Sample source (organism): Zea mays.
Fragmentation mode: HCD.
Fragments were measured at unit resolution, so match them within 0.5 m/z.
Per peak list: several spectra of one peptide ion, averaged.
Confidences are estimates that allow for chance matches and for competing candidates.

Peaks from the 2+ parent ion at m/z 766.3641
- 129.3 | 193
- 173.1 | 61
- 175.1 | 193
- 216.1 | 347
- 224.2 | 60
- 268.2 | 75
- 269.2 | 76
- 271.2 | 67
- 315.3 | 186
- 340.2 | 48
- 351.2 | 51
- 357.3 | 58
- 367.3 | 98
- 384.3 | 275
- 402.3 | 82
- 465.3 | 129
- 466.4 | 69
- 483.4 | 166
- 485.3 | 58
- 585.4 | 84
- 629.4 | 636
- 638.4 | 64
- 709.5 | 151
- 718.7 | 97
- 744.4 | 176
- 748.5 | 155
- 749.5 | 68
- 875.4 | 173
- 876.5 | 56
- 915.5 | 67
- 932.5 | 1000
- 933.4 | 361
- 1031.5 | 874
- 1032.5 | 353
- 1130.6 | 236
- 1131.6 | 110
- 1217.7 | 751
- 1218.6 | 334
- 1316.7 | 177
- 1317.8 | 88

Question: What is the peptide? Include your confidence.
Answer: NTVSVVGMDGSFYR
Probability correct: 99%
Alternative assignments: n/a

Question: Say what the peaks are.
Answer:
y1 175.1
y3 485.3
y5 629.4
y6 744.4
y7 875.4
y8 932.5
y9 1031.5
y10 1130.6
y11 1217.7
y12 1316.7
y13^2 709.5
b2 216.1
b3 315.3
b4 402.3
y8-NH3 915.5
b4-H2O 384.3
b5-H2O 483.4
y7+i 876.5
y8+i 933.4
y9+i 1032.5
y10+i 1131.6
y11+i 1218.6
y12+i 1317.8

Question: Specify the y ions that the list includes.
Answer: y1, y3, y5, y6, y7, y8, y9, y10, y11, y12 and y13.

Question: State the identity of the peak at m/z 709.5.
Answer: m/z 709.5 corresponds to y13^2, i.e. the last 13 residues (TVSVVGMDGSFYR), charge 2+.

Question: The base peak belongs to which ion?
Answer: The signal at m/z 932.5 is annotated y8: the last 8 residues (GMDGSFYR), charge 1+.

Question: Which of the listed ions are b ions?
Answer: b2, b3 and b4.